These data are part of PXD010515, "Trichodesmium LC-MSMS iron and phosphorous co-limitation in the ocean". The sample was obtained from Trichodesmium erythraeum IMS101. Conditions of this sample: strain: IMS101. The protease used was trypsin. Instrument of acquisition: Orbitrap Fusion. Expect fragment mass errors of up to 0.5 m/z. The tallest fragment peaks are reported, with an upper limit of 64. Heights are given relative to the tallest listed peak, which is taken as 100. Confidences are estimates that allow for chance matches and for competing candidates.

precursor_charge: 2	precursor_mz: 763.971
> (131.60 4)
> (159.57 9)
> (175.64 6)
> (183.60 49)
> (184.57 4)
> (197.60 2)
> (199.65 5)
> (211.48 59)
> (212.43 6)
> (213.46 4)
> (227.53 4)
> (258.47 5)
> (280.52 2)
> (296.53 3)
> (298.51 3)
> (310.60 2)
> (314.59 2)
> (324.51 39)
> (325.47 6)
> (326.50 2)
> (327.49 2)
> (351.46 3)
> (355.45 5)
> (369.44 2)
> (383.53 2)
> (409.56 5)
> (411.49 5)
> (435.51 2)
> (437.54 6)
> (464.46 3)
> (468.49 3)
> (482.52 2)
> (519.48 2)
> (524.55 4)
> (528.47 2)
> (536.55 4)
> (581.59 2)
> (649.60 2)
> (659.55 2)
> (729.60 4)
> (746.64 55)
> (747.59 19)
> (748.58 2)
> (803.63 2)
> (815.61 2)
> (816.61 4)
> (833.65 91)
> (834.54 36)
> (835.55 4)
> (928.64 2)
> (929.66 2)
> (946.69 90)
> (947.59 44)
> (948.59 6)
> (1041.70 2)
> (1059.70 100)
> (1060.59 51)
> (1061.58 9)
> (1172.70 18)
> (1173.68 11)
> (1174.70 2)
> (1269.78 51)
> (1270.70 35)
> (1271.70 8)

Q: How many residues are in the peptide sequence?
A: It contains 14 residues.

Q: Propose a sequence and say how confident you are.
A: SAVPIIISPITFIR
Estimated probability: 99%

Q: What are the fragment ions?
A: y9 = 1059.70 | y7 = 833.65 | y8 = 946.69 | y6 = 746.64 | y9 13C = 1060.59 | y11 = 1269.78 | y8 13C = 947.59 | y7 13C = 834.54 | y11 13C = 1270.70 | y6 13C = 747.59 | y10 = 1172.70 | y10 13C = 1173.68 | b2 = 159.57 | b3 = 258.47 | b4 = 355.45 | y6-17 = 729.60 | y7-17 = 816.61 | y4 = 536.55 | b5 = 468.49 | y3 = 435.51 | y7-18 = 815.61 | y5 = 649.60

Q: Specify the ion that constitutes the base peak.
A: The signal at m/z 1059.70 corresponds to y9, namely the last 9 residues (IISPITFIR), charge 1+.

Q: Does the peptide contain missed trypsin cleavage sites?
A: Missed sites: 0.

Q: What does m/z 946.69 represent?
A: You are looking at y8 at m/z 946.69, which corresponds to the last 8 residues (ISPITFIR), charge 1+.